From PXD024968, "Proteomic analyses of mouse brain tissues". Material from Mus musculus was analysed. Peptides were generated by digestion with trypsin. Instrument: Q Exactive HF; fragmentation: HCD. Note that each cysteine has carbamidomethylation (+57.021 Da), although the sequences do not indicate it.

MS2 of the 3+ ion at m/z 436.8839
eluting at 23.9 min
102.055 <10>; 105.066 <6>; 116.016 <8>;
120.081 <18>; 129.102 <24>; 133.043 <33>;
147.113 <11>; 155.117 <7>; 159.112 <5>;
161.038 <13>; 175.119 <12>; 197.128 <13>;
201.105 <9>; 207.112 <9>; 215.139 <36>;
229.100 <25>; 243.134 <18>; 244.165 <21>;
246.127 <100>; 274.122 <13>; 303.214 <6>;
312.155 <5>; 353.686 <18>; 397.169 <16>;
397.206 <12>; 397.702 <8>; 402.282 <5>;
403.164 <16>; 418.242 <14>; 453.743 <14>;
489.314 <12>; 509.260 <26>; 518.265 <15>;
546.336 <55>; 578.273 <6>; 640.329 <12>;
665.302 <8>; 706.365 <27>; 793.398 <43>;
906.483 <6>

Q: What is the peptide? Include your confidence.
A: CIELSCGSVRK (prob. 99%)

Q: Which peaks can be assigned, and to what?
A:
102.06: imm E
129.10: y1-H2O
133.04: a1
147.11: y1
215.14: int IE-CO
243.13: int IE
246.13: a2
274.12: b2
303.21: y2
353.69: y6^2+
397.21: y7^2+
402.28: y3
403.16: b3
453.74: y8^2+
489.31: y4
509.26: y9-H2O^2+
518.27: y9^2+
546.34: y5
706.37: y6
793.40: y7
906.48: y8

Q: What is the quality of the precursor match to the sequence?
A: The error is -2.1 ppm, given a calculated m/z of 436.8848.

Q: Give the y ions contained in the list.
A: y1, y2, y3, y4, y5, y6, y7, y8 and y9.

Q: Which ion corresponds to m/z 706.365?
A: At m/z 706.365: y6, corresponding to the last 6 residues (CGSVRK), charge 1+.

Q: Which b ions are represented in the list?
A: b2 and b3.